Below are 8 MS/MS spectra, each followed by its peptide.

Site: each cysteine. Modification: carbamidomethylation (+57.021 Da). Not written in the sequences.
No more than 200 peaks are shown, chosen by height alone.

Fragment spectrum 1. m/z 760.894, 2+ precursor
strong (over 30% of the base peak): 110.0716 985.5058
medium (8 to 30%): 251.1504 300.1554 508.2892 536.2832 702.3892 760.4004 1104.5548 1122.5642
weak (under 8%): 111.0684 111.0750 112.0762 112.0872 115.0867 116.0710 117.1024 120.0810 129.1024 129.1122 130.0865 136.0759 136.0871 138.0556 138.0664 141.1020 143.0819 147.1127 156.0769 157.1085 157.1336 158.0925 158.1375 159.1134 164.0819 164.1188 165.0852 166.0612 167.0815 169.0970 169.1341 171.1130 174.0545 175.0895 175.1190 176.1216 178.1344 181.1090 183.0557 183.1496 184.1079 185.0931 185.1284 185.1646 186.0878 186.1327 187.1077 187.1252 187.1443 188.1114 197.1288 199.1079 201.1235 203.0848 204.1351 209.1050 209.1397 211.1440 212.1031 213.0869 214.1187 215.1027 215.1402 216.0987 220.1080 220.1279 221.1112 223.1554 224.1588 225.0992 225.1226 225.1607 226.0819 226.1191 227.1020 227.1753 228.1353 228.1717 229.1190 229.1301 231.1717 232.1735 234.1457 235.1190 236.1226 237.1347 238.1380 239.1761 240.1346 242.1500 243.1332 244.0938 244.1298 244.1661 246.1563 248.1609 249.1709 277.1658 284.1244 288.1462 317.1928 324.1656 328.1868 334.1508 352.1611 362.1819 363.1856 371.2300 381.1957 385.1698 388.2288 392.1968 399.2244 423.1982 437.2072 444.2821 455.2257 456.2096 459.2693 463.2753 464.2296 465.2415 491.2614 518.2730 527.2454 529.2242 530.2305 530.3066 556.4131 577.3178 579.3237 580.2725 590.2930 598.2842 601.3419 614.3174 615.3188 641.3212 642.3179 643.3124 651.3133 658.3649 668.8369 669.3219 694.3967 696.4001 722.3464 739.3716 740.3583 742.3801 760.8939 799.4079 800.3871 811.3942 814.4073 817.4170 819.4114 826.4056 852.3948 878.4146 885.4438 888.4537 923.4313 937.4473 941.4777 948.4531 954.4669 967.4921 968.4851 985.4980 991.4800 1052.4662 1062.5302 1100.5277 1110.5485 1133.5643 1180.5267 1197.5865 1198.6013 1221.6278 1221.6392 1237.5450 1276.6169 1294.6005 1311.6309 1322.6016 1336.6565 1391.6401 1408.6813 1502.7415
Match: AIDVHPADTAAAAAAR
Confidence: near certain
Backbone bonds with an ion: 14 of 15 | Precursor neutral mass: 1519.773 Da
Peak annotations:
  110.07 imm(H)
  111.08 imm(H) iso1
  112.09 imm(R-NH3)
  115.09 int(AA-CO)
  129.11 imm(R)
  141.10 int(PA-CO)
  143.08 int(AA)
  157.11 y(1)-H2O
  157.13 a(2)
  158.09 y(1)-NH3
  158.14 a(2) iso1
  169.10 int(PA)
  175.12 y(1)
  176.12 y(1) iso1
  185.13 b(2)
  186.13 b(2) iso1
  187.11 int(DV-CO)
  188.11 int(DV-CO) iso1
  201.12 int(ID-CO)
  209.14 int(VH-CO)
  214.12 int(AAA)
  215.10 int(DV)
  226.12 int(TAA-H2O)
  229.12 int(ID)
  229.13 y(2)-NH3
  235.12 int(HP)
  236.12 int(HP) iso1
  237.13 int(VH)
  238.14 int(VH) iso1
  244.13 int(TAA)
  246.16 y(2)
  284.12 int(PAD)
  300.16 b(3)
  317.19 y(3)
  328.19 int(IDV)
  352.16 int(DVH)
  371.23 a(4)
  385.17 int(PADT)
  388.23 y(4)
  399.22 b(4)
  456.21 int(PADTA)
  459.27 y(5)
  508.29 a(5)
  518.27 b(5)-H2O
  527.25 int(PADTAA)
  530.31 y(6)
  536.28 b(5)
  601.34 y(7)
  615.32 b(6)-H2O
  668.84 y(14) 2+
  702.39 y(8)
  760.89 p 2+
  799.41 y(9)-H2O
  800.39 y(9)-NH3
  817.42 y(9)
  888.45 y(10)
  967.49 y(11)-H2O
  968.49 y(11)-NH3
  985.51 y(11)
  991.48 b(10)
  1062.53 b(11)
  1104.55 y(12)-H2O
  1122.56 y(12)
  1133.56 b(12)
  1221.64 y(13)
  1336.66 y(14)

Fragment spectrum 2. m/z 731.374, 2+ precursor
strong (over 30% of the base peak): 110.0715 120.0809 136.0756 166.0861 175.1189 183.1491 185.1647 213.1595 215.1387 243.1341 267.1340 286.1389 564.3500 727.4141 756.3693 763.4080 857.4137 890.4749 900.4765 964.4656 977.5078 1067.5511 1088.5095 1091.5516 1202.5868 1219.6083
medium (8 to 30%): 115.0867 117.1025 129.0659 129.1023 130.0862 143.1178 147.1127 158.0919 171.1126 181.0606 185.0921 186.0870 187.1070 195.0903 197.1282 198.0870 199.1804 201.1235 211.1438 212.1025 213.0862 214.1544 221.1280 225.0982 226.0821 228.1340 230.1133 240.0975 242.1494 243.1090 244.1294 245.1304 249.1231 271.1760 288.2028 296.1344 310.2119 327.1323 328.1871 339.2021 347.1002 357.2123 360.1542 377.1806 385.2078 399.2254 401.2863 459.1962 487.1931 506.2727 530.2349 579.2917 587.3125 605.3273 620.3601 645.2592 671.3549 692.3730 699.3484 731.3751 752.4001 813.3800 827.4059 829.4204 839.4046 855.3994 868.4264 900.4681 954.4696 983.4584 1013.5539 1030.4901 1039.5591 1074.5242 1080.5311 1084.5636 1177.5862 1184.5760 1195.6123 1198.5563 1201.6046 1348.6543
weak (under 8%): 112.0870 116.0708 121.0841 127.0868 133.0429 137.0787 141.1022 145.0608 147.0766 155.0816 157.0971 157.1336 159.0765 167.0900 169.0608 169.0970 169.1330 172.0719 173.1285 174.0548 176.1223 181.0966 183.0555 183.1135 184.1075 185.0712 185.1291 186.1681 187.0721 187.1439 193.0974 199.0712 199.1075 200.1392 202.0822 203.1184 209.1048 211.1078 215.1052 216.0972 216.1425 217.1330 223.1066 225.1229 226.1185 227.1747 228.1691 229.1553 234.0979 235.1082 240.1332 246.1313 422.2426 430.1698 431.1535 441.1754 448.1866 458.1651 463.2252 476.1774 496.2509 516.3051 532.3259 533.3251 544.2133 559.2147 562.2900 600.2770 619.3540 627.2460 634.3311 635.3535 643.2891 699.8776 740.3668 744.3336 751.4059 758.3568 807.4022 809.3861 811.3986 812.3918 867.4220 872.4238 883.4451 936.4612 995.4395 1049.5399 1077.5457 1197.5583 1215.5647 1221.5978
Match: LEQNSYYYLLR
Confidence: near certain
Backbone bonds with an ion: 10 of 10 | Precursor neutral mass: 1460.733 Da
Peak annotations:
  112.09 imm(R-NH3)
  136.08 imm(Y)
  137.08 imm(Y) iso1
  158.09 y(1)-NH3
  175.12 y(1)
  176.12 y(1) iso1
  215.14 a(2)
  216.14 a(2) iso1
  225.12 b(2)-H2O
  243.13 b(2)
  271.18 y(2)-NH3
  288.20 y(2)
  401.29 y(3)
  564.35 y(4)
  727.41 y(5)
  731.38 p 2+
  890.47 y(6)
  977.51 y(7)
  1074.52 y(8)-NH3
  1091.55 y(8)
  1201.60 y(9)-H2O
  1202.59 y(9)-NH3
  1219.61 y(9)
  1348.65 y(10)

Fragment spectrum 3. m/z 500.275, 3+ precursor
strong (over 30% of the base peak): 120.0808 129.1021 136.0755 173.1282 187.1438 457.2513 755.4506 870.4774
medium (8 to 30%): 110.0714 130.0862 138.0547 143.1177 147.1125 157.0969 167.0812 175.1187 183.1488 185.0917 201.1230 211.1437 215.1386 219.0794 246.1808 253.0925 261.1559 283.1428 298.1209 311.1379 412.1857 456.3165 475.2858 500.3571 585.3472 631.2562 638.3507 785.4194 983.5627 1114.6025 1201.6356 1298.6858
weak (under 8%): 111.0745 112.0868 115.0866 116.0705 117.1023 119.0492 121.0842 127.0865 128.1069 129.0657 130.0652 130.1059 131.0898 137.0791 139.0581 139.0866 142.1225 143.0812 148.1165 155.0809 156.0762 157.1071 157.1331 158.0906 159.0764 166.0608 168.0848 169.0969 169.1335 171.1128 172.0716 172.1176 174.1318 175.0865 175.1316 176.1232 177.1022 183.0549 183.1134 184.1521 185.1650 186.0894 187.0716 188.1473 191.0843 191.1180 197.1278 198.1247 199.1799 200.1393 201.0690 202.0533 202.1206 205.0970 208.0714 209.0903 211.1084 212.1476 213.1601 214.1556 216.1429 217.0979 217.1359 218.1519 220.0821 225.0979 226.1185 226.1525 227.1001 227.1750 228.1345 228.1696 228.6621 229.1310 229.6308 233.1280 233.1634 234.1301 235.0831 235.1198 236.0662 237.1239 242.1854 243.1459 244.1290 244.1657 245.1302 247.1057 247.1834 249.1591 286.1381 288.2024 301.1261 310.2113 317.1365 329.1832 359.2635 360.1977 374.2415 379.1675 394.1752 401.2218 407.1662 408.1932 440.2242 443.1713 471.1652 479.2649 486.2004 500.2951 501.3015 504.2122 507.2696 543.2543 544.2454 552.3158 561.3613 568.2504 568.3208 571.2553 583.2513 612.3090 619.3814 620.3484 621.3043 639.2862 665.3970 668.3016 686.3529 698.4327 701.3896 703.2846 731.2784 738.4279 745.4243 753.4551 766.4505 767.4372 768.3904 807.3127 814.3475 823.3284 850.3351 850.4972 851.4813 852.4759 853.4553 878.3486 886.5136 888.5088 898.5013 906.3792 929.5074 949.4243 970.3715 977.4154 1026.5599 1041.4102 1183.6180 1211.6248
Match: SIPSMIDGLKPGQR
Confidence: near certain
Backbone bonds with an ion: 11 of 13 | Source protein: DNA topoisomerase 2 (LOC118272495, A0A2H1VFE3) | Precursor neutral mass: 1497.803 Da
Peak annotations:
  112.09 imm(R-NH3)
  157.11 y(1)-H2O
  158.09 y(1)-NH3
  173.13 a(2)
  174.13 a(2) iso1
  175.12 y(1)
  176.12 y(1) iso1
  183.11 b(2)-H2O
  201.12 b(2)
  229.13 y(4) 2+
  229.63 y(4) 2+ iso1
  286.14 int(IDG)
  360.20 y(3)
  440.22 y(4)-NH3
  457.25 y(4)
  544.25 int(PSMID)
  568.32 y(5)-NH3
  585.35 y(5)
  698.43 y(6)
  738.43 y(7)-NH3
  755.45 y(7)
  852.48 y(8)-H2O
  853.46 y(8)-NH3
  870.48 y(8)
  983.56 y(9)
  1114.60 y(10)
  1183.62 y(11)-H2O
  1201.64 y(11)
  1298.69 y(12)

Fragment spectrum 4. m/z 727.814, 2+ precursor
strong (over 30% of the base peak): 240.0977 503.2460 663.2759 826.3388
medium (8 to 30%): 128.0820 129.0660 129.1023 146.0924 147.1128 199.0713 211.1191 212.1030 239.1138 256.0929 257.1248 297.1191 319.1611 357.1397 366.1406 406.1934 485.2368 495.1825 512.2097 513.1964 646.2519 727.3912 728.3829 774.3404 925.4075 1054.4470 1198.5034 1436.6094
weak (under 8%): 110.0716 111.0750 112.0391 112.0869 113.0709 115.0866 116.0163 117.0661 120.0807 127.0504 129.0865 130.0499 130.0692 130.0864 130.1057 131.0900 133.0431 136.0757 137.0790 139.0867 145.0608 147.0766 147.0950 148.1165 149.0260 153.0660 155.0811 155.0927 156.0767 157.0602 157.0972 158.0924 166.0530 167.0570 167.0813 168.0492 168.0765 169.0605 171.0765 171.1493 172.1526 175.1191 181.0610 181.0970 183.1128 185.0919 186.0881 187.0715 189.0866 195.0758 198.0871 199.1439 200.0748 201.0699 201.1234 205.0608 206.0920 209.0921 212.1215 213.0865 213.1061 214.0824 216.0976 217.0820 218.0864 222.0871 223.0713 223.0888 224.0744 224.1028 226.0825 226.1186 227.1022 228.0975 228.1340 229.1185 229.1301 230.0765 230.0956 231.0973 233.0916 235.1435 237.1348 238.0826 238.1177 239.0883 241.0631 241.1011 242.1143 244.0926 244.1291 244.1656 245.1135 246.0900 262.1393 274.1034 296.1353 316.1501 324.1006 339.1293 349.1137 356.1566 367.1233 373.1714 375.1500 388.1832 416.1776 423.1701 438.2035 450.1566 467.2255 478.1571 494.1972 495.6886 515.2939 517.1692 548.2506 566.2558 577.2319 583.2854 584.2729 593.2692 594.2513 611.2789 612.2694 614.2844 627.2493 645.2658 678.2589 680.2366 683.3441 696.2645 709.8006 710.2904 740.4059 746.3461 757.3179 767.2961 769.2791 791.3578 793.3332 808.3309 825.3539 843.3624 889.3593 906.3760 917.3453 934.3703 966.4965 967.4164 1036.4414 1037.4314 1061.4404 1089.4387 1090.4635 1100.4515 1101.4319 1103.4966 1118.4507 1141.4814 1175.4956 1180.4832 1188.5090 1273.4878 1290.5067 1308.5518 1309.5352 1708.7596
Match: QQGSEVYCPSGDK
Confidence: near certain
Backbone bonds with an ion: 11 of 12 | Precursor neutral mass: 1453.613 Da
Peak annotations:
  117.07 int(GS-CO)
  127.05 int(GS-H2O)
  129.10 y(1)-H2O
  130.09 y(1)-NH3
  131.09 y(1)-NH3 iso1
  133.04 imm(C(cam))
  136.08 imm(Y)
  137.08 imm(Y) iso1
  145.06 int(GS)
  147.11 y(1)
  148.12 y(1) iso1
  157.10 int(PS-CO)
  158.09 int(QG-CO)
  167.08 int(PS-H2O)
  185.09 int(PS)
  186.09 int(QG)
  189.09 int(SE-CO)
  199.07 int(SE-H2O)
  200.07 int(SE-H2O) iso1
  201.12 int(EV-CO)
  217.08 int(SE)
  218.09 int(SE) iso1
  224.10 int(PSG-H2O)
  229.12 int(EV)
  229.13 a(2)
  239.11 b(2)-H2O
  240.10 b(2)-NH3
  241.10 b(2)-NH3 iso1
  242.11 int(PSG)
  244.13 y(2)-H2O
  245.11 y(2)-NH3
  256.09 int(GSE-H2O)
  257.12 b(2)
  262.14 y(2)
  274.10 int(GSE)
  296.14 b(3)-H2O
  297.12 b(3)-NH3
  316.15 int(SEV)
  319.16 y(3)
  324.10 int(YC)
  357.14 int(PSGD)
  373.17 int(GSEV)
  388.18 y(4)-H2O
  406.19 y(4)
  423.17 int(VYC)
  485.24 y(5)-H2O
  503.25 y(5)
  512.21 b(5)-H2O
  513.20 b(5)-NH3
  611.28 b(6)-H2O
  645.27 y(6)-H2O
  646.25 y(6)-NH3
  663.28 y(6)
  774.34 b(7)-H2O
  808.33 y(7)-H2O
  826.34 y(7)
  925.41 y(8)
  934.37 b(8)-H2O
  1036.44 y(9)-H2O
  1037.43 y(9)-NH3
  1054.45 y(9)
  1118.45 b(10)-H2O
  1141.48 y(10)
  1180.48 y(11)-H2O
  1198.50 y(11)
  1290.51 b(12)-H2O
  1308.55 y(12)-H2O
  1309.54 y(12)-NH3

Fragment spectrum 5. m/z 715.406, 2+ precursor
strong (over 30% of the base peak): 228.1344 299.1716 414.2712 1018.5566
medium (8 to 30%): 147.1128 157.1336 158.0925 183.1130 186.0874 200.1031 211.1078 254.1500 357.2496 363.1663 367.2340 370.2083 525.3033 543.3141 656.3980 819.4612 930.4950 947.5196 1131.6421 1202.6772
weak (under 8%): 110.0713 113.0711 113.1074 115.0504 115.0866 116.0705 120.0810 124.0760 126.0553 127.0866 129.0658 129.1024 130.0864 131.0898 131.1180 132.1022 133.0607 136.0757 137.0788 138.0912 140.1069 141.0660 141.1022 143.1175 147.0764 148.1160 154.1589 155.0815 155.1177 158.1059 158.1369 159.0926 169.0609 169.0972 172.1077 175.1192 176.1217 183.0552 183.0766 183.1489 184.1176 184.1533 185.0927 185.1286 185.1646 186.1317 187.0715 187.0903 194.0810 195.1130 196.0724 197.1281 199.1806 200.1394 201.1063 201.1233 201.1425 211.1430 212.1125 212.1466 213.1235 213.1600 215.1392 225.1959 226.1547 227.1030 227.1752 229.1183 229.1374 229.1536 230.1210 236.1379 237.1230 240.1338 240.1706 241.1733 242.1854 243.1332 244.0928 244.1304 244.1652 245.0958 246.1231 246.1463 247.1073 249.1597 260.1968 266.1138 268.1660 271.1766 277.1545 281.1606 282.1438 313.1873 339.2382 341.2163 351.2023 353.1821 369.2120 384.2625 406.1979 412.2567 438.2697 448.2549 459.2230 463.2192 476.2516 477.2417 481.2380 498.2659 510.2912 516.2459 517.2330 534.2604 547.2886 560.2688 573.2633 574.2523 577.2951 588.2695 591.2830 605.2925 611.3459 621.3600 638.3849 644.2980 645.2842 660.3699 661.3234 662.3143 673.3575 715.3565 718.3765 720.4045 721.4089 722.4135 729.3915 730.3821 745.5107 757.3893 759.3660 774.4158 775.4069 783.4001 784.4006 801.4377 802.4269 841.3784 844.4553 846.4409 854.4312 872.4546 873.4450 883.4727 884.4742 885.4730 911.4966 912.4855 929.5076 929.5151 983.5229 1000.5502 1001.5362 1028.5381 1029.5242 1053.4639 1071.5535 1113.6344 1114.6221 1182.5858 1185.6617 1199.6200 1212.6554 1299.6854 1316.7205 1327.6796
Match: INAIAQYLEGPLK
Confidence: near certain
Backbone bonds with an ion: 12 of 12 | Precursor neutral mass: 1428.797 Da
Peak annotations:
  127.09 int(GP-CO)
  129.10 y(1)-H2O
  130.09 y(1)-NH3
  131.09 y(1)-NH3 iso1
  136.08 imm(Y)
  137.08 imm(Y) iso1
  147.11 y(1)
  148.12 y(1) iso1
  155.08 int(GP)
  157.13 int(AI-CO)
  158.09 int(NA-CO)
  158.14 int(AI-CO) iso1
  169.06 int(EG-H2O)
  172.11 int(AQ-CO)
  183.15 int(PL-CO)
  184.15 int(PL-CO) iso1
  185.13 int(AI)
  186.09 int(NA)
  186.13 int(AI) iso1
  187.07 int(EG)
  187.09 int(NA) iso1
  200.10 int(AQ)
  200.14 a(2)
  201.11 int(AQ) iso1
  201.14 a(2) iso1
  211.11 b(2)-NH3
  211.14 int(PL)
  212.11 b(2)-NH3 iso1
  212.15 int(PL) iso1
  215.14 int(LE-CO)
  228.13 b(2)
  229.14 b(2) iso1
  242.19 y(2)-H2O
  243.13 int(LE)
  249.16 int(YL-CO)
  260.20 y(2)
  268.17 int(GPL)
  271.18 a(3)
  277.15 int(YL)
  281.16 b(3)-H2O
  282.14 b(3)-NH3
  299.17 b(3)
  313.19 int(IAQ)
  339.24 y(3)-H2O
  357.25 y(3)
  363.17 int(AQY)
  370.21 int(NAIA)
  384.26 a(4)
  406.20 int(YLE)
  412.26 b(4)
  414.27 y(4)
  463.22 int(YLEG)
  476.25 int(IAQY)
  525.30 y(5)-H2O
  543.31 y(5)
  611.35 b(6)
  638.38 y(6)-H2O
  656.40 y(6)
  757.39 b(7)-NH3
  774.42 b(7)
  802.43 y(7)-NH3
  819.46 y(7)
  929.51 y(8)-H2O
  930.50 y(8)-NH3
  947.52 y(8)
  1000.55 y(9)-H2O
  1001.54 y(9)-NH3
  1018.56 y(9)
  1113.63 y(10)-H2O
  1114.62 y(10)-NH3
  1131.64 y(10)
  1185.66 y(11)-NH3
  1202.68 y(11)
  1299.69 y(12)-NH3
  1316.72 y(12)

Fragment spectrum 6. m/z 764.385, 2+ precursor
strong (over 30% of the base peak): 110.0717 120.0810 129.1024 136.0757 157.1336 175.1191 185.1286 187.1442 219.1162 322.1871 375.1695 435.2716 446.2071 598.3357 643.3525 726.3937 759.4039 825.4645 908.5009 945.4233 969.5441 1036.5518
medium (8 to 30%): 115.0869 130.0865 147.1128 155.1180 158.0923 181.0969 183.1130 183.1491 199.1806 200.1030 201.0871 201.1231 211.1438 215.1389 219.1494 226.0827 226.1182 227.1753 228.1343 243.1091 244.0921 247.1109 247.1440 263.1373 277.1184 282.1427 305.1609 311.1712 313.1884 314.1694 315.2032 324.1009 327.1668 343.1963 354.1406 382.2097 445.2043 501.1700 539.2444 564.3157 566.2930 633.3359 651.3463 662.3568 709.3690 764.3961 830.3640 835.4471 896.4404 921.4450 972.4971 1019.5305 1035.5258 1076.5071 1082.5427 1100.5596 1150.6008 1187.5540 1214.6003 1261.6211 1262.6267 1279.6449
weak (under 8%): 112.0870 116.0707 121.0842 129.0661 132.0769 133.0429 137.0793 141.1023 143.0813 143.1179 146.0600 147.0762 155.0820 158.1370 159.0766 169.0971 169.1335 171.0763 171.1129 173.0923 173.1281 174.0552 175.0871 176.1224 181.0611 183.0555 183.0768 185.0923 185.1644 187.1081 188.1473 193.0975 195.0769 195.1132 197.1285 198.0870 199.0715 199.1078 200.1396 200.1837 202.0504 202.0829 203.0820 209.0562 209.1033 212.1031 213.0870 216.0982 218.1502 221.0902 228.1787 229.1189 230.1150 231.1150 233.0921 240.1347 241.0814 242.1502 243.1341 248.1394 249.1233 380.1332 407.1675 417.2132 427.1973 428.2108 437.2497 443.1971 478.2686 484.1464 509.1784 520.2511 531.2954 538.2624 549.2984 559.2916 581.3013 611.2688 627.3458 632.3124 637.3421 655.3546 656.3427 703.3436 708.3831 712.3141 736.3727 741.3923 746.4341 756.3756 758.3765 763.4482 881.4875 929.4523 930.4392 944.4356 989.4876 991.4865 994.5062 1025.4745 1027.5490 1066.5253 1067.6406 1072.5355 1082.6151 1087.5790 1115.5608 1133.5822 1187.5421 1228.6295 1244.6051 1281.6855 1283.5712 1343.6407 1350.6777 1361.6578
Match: LAENQM[+15.9949]VQYIFR
Confidence: near certain
Backbone bonds with an ion: 10 of 11 | Source protein: Protein FMC1 homolog (SFRICE_006685, A0A2H1WIH6) | Precursor neutral mass: 1526.755 Da
Peak annotations:
  112.09 imm(R-NH3)
  120.08 imm(F)
  121.08 imm(F) iso1
  136.08 imm(Y)
  137.08 imm(Y) iso1
  157.13 a(2)
  158.09 y(1)-NH3
  158.14 a(2) iso1
  175.12 y(1)
  176.12 y(1) iso1
  185.13 b(2)
  305.16 y(2)-NH3
  314.17 b(3)
  322.19 y(2)
  375.17 int(QM[+15.9949]V)
  428.21 b(4)
  435.27 y(3)
  538.26 b(5)-H2O
  539.24 b(5)-NH3
  598.34 y(4)
  709.37 y(5)-NH3
  726.39 y(5)
  825.46 y(6)
  908.50 y(7)-CH4SO
  930.44 b(8)
  972.50 y(7)
  1036.55 y(8)-CH4SO
  1100.56 y(8)
  1150.60 y(9)-CH4SO
  1214.60 y(9)
  1279.64 y(10)-CH4SO
  1343.64 y(10)
  1350.68 y(11)-CH4SO

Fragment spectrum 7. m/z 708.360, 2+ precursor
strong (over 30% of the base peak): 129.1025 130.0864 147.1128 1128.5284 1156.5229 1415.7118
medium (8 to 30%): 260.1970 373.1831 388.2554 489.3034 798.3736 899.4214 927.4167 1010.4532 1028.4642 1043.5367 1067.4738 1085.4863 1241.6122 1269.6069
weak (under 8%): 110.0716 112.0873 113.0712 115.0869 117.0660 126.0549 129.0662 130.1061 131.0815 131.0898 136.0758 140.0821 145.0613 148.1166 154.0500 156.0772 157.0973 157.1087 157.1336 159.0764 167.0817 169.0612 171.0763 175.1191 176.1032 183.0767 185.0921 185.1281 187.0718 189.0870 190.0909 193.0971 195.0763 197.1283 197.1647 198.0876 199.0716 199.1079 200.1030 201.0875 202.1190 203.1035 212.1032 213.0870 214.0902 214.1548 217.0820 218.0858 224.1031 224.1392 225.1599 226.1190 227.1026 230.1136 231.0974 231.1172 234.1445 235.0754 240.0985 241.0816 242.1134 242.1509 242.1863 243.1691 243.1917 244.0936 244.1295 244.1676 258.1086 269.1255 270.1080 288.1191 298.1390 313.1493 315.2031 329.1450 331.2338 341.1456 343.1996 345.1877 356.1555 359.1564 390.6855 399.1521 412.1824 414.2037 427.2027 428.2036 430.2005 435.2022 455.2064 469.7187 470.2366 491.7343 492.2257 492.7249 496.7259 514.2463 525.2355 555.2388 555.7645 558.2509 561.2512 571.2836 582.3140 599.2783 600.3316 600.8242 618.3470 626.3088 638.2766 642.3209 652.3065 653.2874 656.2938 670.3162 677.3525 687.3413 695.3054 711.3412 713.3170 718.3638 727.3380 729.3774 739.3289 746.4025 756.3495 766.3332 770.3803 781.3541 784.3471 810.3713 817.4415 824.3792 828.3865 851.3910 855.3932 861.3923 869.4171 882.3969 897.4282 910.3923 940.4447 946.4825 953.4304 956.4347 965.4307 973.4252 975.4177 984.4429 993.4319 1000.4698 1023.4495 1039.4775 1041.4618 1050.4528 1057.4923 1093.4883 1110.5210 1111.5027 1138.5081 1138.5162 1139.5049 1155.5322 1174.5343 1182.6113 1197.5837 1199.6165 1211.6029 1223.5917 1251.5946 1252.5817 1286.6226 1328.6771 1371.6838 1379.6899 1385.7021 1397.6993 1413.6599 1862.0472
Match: SERPEAQETGAIK
Confidence: near certain
Backbone bonds with an ion: 12 of 12 | Precursor neutral mass: 1414.705 Da
Peak annotations:
  112.09 imm(R-NH3)
  129.07 int(GA)
  129.10 y(1)-H2O
  130.09 y(1)-NH3
  130.11 y(1)-H2O iso1
  131.08 int(TG-CO)
  131.09 y(1)-NH3 iso1
  147.11 y(1)
  148.12 y(1) iso1
  157.13 int(AI-CO)
  159.08 int(TG)
  183.08 int(EA-H2O)
  185.13 int(AI)
  189.09 a(2)
  190.09 a(2) iso1
  199.07 b(2)-H2O
  199.11 int(PE-CO)
  200.10 int(AQ)
  201.09 int(EA)
  203.10 int(ET-CO)
  212.10 int(TGA-H2O)
  213.09 int(ET-H2O)
  214.09 int(ET-H2O) iso1
  217.08 b(2)
  218.09 b(2) iso1
  227.10 int(PE)
  230.11 int(TGA)
  231.10 int(ET)
  231.12 int(TGA) iso1
  240.10 int(QE-H2O)
  242.15 int(GAI)
  242.19 y(2)-H2O
  243.17 y(2)-NH3
  243.19 y(2)-H2O iso1
  258.11 int(QE)
  260.20 y(2)
  270.11 int(ETG-H2O)
  288.12 int(ETG)
  298.14 int(PEA)
  329.15 int(EAQ)
  331.23 y(3)
  341.15 int(QET-H2O)
  343.20 int(TGAI)
  345.19 a(3)
  356.16 b(3)-NH3
  359.16 int(QET)
  373.18 b(3)
  388.26 y(4)
  390.69 b(7)-H2O 2+
  455.21 b(8)-H2O 2+
  470.24 b(4)
  489.30 y(5)
  555.24 int(PEAQE)
  571.28 a(5)
  599.28 b(5)
  618.35 y(6)
  642.32 a(6)
  652.31 b(6)-H2O
  653.29 b(6)-NH3
  670.32 b(6)
  729.38 y(7)-NH3
  746.40 y(7)
  770.38 a(7)
  781.35 b(7)-NH3
  798.37 b(7)
  817.44 y(8)
  899.42 a(8)
  910.39 b(8)-NH3
  927.42 b(8)
  946.48 y(9)
  1000.47 a(9)
  1010.45 b(9)-H2O
  1028.46 b(9)
  1043.54 y(10)
  1057.49 a(10)
  1067.47 b(10)-H2O
  1085.49 b(10)
  1128.53 a(11)
  1138.51 b(11)-H2O
  1139.50 b(11)-H2O iso1
  1156.52 b(11)
  1182.61 y(11)-NH3
  1241.61 a(12)
  1251.59 b(12)-H2O
  1252.58 b(12)-NH3
  1269.61 b(12)
  1328.68 y(12)
  1415.71 p

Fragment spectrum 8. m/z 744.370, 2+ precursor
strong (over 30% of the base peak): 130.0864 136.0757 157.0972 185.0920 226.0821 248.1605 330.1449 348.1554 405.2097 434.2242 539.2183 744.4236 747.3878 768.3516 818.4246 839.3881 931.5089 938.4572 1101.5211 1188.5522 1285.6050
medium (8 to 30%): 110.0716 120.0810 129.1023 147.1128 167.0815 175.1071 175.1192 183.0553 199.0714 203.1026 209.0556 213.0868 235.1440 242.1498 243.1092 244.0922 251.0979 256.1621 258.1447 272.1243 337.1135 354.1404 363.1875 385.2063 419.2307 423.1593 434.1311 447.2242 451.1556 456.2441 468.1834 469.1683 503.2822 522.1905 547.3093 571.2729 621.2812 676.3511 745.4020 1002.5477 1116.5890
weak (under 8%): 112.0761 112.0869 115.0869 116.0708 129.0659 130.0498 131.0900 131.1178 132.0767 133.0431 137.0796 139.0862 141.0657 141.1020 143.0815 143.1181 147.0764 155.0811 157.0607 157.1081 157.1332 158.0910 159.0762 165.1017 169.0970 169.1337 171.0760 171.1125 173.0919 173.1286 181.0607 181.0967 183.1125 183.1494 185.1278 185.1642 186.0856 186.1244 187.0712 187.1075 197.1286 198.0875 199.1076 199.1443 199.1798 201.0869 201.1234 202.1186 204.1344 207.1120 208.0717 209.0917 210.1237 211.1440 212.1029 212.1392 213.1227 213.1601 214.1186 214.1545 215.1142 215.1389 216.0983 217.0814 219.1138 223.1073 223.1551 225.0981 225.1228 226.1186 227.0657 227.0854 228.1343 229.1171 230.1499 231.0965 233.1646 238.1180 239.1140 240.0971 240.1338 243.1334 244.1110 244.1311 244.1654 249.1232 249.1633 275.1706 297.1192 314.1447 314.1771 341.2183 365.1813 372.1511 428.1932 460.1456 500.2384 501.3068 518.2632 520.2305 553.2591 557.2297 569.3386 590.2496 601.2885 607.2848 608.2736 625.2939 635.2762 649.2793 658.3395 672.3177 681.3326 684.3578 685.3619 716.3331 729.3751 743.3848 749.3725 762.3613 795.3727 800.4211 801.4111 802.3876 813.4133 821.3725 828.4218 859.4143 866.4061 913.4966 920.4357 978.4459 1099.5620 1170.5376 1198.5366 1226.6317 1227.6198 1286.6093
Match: ENQNALAAELADTK
Confidence: near certain
Backbone bonds with an ion: 12 of 13 | Precursor neutral mass: 1486.725 Da
Peak annotations:
  129.10 y(1)-H2O
  130.09 y(1)-NH3
  131.09 y(1)-NH3 iso1
  147.11 y(1)
  216.10 a(2)
  226.08 b(2)-H2O
  227.07 b(2)-NH3
  227.09 b(2)-H2O iso1
  230.15 y(2)-H2O
  244.09 b(2)
  248.16 y(2)
  249.16 y(2) iso1
  272.12 int(AAE)
  314.14 int(QNA)
  354.14 b(3)-H2O
  363.19 y(3)
  372.15 b(3)
  385.21 int(LAAE)
  434.22 y(4)
  468.18 b(4)-H2O
  469.17 b(4)-NH3
  539.22 b(5)-H2O
  547.31 y(5)
  557.23 b(5)
  658.34 y(6)-H2O
  676.35 y(6)
  729.38 y(7)-H2O
  747.39 y(7)
  800.42 y(8)-H2O
  818.42 y(8)
  913.50 y(9)-H2O
  931.51 y(9)
  1002.55 y(10)
  1099.56 y(11)-NH3
  1116.59 y(11)
  1226.63 y(12)-H2O
  1227.62 y(12)-NH3

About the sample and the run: The study's record names Spodoptera frugiperda and Trichoplusia ni. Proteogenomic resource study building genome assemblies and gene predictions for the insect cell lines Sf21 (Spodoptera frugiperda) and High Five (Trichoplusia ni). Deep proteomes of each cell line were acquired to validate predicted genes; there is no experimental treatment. Proteins were subjected to digestion with trypsin. Peaks come from MaxQuant's processed lists, in which most multiply charged fragments are given as 1+.